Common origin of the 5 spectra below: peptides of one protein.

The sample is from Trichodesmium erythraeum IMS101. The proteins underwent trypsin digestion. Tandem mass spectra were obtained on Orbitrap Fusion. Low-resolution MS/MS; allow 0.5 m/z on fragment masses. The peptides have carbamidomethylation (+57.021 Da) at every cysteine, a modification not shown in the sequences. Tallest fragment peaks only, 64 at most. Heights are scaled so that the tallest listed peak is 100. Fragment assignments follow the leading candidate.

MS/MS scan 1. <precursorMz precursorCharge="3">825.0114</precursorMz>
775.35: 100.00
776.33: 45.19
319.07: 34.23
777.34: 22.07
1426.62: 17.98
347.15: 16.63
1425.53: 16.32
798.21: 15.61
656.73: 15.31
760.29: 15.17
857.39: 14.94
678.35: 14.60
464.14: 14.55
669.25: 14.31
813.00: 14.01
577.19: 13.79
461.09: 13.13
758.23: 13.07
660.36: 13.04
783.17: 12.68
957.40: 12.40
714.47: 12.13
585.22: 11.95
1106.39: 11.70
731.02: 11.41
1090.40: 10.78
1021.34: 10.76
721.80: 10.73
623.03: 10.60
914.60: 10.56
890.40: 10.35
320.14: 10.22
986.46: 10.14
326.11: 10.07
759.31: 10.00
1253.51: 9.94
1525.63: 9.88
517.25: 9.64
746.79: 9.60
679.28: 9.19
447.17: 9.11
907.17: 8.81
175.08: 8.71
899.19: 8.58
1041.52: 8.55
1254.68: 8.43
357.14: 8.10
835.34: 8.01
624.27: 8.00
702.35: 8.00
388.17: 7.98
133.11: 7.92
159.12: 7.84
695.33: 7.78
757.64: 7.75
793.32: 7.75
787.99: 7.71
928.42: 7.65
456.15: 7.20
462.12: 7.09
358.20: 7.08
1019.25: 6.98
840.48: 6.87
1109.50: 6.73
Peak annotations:
175.08: y_1 +R
464.14: y_3 +CE
577.19: y_4 +I
678.35: y_5 +T
775.35: y_6 +P
388.17: y_6^2
890.40: y_7 +D
1019.25: y_8 +E
1106.39: y_9 +S
1253.51: y_10 +F
1425.53: y_12 +GD
347.15: b_2 +CW
461.09: b_3 +N
447.17: y_3-NH3
660.36: y_5-H2O
758.23: y_6-NH3
133.11: a_1
319.07: a_2
159.12: Imm-W
776.33: y_6+i
1254.68: y_10+i
Possible sequences:
1. CWNYSTHVGDFSEDPTICER (high, 99%)

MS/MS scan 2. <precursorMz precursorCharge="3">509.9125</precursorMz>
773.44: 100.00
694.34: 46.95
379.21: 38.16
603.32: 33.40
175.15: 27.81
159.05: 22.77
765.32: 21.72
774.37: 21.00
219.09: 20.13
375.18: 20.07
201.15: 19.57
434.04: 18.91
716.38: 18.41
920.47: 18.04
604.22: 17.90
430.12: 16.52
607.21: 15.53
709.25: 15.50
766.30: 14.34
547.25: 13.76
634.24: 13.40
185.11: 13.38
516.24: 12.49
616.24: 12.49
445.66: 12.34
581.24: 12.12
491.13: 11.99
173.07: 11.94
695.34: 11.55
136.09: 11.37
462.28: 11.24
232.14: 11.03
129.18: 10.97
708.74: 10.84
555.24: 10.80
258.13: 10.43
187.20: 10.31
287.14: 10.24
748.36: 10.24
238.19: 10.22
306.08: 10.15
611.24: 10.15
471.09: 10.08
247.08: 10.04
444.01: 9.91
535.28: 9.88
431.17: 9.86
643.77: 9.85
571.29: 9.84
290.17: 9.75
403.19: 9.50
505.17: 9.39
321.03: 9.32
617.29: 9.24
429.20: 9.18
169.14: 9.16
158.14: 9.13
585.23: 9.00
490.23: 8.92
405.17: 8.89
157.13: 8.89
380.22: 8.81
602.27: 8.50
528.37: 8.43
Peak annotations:
175.15: y_1 +R
379.21: y_3 +GF
607.21: y_5 +VE
694.34: y_6 +S
765.32: y_7 +A
173.07: b_2 +AT
430.12: b_4 +EQ
616.24: b_5 +W
490.23: y_4-H2O
159.05: Imm-W
380.22: y_3+i
695.34: y_6+i
Possible sequences:
1. ATEQWFASVEGFR (high, 99%)

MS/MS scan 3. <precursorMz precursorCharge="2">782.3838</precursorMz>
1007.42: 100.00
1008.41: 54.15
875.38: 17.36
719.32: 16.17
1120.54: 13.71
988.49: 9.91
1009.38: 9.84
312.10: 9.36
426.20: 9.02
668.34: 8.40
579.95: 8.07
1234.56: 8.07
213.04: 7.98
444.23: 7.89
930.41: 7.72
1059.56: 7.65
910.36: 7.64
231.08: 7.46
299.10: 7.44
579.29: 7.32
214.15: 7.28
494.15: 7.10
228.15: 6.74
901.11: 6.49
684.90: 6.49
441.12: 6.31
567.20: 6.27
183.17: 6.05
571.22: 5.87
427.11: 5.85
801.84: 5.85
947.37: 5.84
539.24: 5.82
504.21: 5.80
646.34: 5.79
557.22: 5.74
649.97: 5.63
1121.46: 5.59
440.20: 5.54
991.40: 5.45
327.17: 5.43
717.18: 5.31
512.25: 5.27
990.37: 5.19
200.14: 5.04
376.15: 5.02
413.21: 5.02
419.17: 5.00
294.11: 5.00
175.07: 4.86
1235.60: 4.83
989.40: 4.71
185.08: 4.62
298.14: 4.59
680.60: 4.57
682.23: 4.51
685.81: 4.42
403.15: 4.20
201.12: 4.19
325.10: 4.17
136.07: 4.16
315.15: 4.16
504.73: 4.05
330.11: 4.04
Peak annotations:
175.07: y_1 +R
567.20: y_4 +FNM
910.36: y_7 +QTN
1007.42: y_8 +P
504.21: y_8^2
1120.54: y_9 +L
1234.56: y_10 +N
231.08: b_2 +ET
330.11: b_3 +V
444.23: b_4 +N
557.22: b_5 +L
403.15: y_3-NH3
990.37: y_8-NH3
213.04: b_2-H2O
312.10: b_3-H2O
426.20: b_4-H2O
539.24: b_5-H2O
1008.41: y_8+i
1121.46: y_9+i
1235.60: y_10+i
Possible sequences:
1. ETVNLPQTNFNMR (high, 99%)

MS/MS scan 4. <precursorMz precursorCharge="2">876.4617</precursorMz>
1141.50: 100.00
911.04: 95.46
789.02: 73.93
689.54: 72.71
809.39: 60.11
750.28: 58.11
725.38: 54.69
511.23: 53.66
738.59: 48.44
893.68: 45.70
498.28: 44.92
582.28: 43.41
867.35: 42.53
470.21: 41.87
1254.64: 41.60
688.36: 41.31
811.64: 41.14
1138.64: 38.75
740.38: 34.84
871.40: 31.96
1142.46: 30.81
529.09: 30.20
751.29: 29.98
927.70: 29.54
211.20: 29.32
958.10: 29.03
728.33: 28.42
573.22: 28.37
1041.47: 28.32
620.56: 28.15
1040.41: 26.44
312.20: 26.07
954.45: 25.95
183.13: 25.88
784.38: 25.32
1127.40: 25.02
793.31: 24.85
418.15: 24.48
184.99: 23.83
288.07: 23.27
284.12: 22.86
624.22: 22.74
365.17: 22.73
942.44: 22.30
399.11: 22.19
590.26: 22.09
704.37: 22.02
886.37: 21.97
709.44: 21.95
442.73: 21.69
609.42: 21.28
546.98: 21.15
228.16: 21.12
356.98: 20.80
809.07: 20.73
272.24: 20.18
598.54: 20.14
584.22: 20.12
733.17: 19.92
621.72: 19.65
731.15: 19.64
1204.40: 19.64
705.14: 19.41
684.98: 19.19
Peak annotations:
511.23: y_4
582.28: y_5 +A
1040.41: y_9
1141.50: y_10 +T
1254.64: y_11 +L
288.07: b_3 +TGE
498.28: b_5 +PL
470.21: a_5
942.44: a_9
867.35: p-H2O^2
1142.46: y_10+i
Possible sequences:
1. TGEPLLTEETVAHVQK (high, 99%)

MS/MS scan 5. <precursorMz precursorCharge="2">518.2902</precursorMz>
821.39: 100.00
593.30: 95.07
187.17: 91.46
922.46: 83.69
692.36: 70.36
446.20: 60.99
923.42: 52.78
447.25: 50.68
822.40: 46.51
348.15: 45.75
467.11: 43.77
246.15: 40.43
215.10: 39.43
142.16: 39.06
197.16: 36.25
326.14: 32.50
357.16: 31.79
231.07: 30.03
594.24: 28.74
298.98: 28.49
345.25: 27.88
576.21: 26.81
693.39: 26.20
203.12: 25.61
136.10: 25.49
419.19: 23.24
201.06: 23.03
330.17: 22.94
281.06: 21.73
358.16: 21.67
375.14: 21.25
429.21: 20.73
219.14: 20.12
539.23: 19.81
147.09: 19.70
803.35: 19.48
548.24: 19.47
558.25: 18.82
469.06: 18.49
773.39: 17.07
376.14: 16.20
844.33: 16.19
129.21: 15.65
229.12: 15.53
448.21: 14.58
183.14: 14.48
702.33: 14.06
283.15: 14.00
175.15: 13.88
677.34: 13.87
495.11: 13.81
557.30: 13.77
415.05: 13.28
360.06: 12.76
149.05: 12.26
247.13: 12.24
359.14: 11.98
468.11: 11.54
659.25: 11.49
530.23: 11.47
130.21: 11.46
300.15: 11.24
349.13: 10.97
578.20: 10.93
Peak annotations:
147.09: y_1 +K
246.15: y_2 +V
375.14: y_3 +E
446.20: y_4 +A
593.30: y_5 +F
692.36: y_6 +V
821.39: y_7 +E
922.46: y_8 +T
215.10: b_2 +IT
229.12: y_2-NH3
429.21: y_4-NH3
803.35: y_7-H2O
197.16: b_2-H2O
326.14: b_3-H2O
187.17: a_2
594.24: y_5+i
693.39: y_6+i
822.40: y_7+i
923.42: y_8+i
Possible sequences:
1. ITEVFAEVK (high, 99%)

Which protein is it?
Isoleucine--tRNA ligase (ileS, Q10YK7).

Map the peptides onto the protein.
ETVNLPQTNFNMR (9-21), ATEQWFASVEGFR (427-439), TGEPLLTEETVAHVQK (490-505), ITEVFAEVK (711-719), CWNYSTHVGDFSEDPTICER (1124-1143).

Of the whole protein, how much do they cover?
71 of 1152 residues (6%).